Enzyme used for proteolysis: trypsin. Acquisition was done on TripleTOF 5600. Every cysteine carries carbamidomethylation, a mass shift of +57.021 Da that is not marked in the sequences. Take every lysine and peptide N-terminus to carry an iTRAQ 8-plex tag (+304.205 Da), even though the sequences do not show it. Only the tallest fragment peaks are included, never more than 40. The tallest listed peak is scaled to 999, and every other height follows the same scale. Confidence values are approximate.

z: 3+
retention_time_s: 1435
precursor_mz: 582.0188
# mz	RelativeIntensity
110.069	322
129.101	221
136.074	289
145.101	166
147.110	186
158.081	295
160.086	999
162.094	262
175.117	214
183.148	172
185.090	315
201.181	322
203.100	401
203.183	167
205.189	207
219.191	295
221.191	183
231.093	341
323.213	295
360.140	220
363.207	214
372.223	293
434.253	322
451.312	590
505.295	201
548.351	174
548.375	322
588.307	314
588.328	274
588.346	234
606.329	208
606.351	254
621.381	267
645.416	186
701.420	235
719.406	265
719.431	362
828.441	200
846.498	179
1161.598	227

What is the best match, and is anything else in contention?
EATLPPVSPPK
Probability correct: 99%

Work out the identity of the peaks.
y3++: 323.213
b1+: 434.253
y1+: 451.312
b2+: 505.295
y2+: 548.375
b3-H2O+: 588.328
b3+: 606.351
y3+: 645.416
b4-H2O+: 701.420
b4+: 719.431

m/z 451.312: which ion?
The signal at m/z 451.312 corresponds to y1+, namely the last residue (K), charge 1+.

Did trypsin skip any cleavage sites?
Zero missed sites.